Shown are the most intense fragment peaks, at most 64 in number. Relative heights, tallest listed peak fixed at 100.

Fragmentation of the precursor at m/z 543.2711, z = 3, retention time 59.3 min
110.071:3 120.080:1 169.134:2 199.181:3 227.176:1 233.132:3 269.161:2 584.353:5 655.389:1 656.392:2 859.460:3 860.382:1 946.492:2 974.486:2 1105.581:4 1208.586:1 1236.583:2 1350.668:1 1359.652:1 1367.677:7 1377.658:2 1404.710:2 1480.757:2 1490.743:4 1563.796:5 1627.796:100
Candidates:
1) M(+15.99)LFDERKYPYHL (prob. 0.90)
Mods: oxidation on M1
Elemental formula: C76H110N18O20S
Theoretical neutral mass: 1626.7864 Da
Error: +3.1 ppm
Intensity explained: 76%
Protein match: E3 ubiquitin-protein ligase HUWE1 (HUWE1, Q7Z6Z7)
Position in protein: 1141-1152
Species: Homo sapiens
Order not fixed by the main ion series: F3-D4, E5-Y10, H11-L12
Ion assignments: 110.071 is imm(H), 120.080 is imm(F), 233.132 is a2, 269.161 is y2, 1105.581 is y8, 1359.652 is b10, 1367.677 is y10, 1480.757 is y11, 1627.796 is p

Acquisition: The sample is from Homo sapiens. Recorded for this sample: run type: fraction series; strain: SK-N-MC expressing HLA-A*02:01; material: cells; health: Ewing sarcoma; treatment: untreated; extract: HLA class I peptides (bb7.2 immunoprecipitation); fraction: 6. There was no protease digestion in this experiment. MS instrument: Orbitrap Fusion.